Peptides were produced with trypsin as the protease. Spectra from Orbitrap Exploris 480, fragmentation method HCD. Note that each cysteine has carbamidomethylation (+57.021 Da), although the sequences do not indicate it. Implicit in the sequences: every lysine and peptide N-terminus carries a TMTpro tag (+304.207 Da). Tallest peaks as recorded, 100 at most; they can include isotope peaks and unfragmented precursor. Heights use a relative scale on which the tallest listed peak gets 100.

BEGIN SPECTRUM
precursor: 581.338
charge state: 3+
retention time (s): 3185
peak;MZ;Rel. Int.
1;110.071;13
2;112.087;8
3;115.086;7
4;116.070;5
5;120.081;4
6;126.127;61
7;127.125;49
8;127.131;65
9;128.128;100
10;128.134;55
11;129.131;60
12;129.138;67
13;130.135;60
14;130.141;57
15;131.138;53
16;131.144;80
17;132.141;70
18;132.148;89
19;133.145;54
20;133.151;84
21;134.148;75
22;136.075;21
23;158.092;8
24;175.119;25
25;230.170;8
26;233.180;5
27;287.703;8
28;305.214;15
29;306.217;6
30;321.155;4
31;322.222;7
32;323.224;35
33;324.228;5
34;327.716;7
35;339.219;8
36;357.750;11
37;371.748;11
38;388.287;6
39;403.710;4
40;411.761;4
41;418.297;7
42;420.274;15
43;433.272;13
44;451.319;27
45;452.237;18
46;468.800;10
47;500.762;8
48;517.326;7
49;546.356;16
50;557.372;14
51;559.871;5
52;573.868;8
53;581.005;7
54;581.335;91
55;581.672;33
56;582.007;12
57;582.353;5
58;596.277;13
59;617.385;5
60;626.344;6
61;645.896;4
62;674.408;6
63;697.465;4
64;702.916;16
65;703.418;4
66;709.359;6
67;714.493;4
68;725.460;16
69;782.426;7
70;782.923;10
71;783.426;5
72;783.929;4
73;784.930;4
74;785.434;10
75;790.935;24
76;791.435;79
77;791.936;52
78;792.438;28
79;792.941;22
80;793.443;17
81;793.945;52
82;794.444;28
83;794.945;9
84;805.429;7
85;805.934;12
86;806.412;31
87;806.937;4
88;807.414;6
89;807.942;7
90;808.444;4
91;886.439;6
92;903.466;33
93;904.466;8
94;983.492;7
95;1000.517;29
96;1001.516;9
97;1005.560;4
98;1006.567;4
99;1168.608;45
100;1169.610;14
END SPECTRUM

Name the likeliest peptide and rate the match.
LRPAPPPISGGGYR 99%

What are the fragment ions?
{"112.087": "immonium R-NH3", "126.127": "reporter", "127.125": "reporter", "127.131": "reporter", "128.128": "reporter", "128.134": "reporter", "129.131": "reporter", "129.138": "reporter", "130.135": "reporter", "130.141": "reporter", "131.138": "reporter", "131.144": "reporter", "132.141": "reporter", "132.148": "reporter", "133.145": "reporter", "133.151": "reporter", "134.148": "reporter", "136.075": "immonium Y", "158.092": "y_1-NH3", "175.119": "y_1", "287.703": "b_2^2", "305.214": "cleaved tag", "306.217": "cleaved tag iso1", "321.155": "y_2-NH3", "327.716": "b_3-NH3^2", "371.748": "b_4^2", "403.710": "y_8^2", "411.761": "b_5-NH3^2", "418.297": "b_1", "420.274": "b_5^2", "452.237": "y_9^2", "468.800": "b_6^2", "500.762": "y_10^2", "517.326": "b_7^2", "557.372": "b_2-NH3", "573.868": "b_8^2", "581.335": "prec^3", "581.672": "prec^3 iso1", "582.007": "prec^3 iso2", "596.277": "y_6", "617.385": "b_9^2", "645.896": "b_10^2", "674.408": "b_11^2", "702.916": "b_12^2", "703.418": "b_12^2 iso1", "709.359": "y_7", "725.460": "b_4-NH3", "806.412": "y_8", "807.414": "y_8 iso1", "886.439": "y_9-NH3", "903.466": "y_9", "904.466": "y_9 iso1", "983.492": "y_10-NH3", "1000.517": "y_10", "1001.516": "y_10 iso1", "1168.608": "y_12", "1169.610": "y_12 iso1"}

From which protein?
Fibrinogen beta chain (FGB, P02675), residues 59 to 72.

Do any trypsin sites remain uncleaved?
No missed sites.

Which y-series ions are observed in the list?
y1, y6, y7, y8, y9, y10 and y12.